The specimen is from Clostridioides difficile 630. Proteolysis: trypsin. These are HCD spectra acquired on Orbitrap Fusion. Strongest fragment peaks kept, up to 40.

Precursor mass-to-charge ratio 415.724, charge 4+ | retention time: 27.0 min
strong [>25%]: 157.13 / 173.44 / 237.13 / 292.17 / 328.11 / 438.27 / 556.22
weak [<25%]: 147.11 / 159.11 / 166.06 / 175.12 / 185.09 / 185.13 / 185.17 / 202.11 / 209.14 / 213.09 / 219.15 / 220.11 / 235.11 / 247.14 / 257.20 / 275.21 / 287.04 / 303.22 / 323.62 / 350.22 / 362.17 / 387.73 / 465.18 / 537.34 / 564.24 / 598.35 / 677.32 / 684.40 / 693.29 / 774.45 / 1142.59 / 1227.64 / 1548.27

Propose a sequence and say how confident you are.
1. AIVHPDDLDFVYKK	99%

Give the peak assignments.
y1 (147.11) | a2 (157.13) | b2 (185.13) | y2-H2O (257.20) | y2 (275.21) | int. PDD (328.11) | int. IVH (350.22) | int. DFV (362.17) | y3 (438.27) | int. HPDD (465.18) | y4 (537.34) | int. PDDLD (556.22) | y5 (684.40)

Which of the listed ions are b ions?
b2.

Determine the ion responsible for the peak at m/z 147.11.
m/z 147.11 is y1: the last residue (K), charge 1+.

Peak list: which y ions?
y1, y2, y3, y4 and y5.